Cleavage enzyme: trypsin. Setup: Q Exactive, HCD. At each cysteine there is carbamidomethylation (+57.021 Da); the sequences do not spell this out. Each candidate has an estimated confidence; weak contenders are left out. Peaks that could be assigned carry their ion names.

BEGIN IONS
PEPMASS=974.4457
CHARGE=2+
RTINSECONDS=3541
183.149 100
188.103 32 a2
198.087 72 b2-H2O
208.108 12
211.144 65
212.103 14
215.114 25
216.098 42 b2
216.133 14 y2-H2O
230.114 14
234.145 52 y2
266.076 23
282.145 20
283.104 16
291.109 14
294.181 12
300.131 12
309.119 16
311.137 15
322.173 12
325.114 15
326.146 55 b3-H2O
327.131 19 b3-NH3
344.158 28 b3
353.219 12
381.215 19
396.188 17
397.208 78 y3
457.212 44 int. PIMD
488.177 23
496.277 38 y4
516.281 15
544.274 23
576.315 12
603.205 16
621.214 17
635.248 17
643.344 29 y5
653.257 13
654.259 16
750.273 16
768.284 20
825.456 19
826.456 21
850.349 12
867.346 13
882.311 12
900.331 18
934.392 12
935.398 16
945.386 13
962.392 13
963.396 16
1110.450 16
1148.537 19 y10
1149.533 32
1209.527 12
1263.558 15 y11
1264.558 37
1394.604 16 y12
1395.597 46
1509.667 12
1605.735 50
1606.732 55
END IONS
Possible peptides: {"NTQPIMDTD[-18.0106]GSYFVYSK": 0.50, "NTQPIMDT[-18.0106]DGSYFVYSK": 0.20, "NTQPIMDTDGS[-18.0106]YFVYSK": 0.15}
The peaks do not settle the modification site.
Measured neutral mass: 1946.877 Da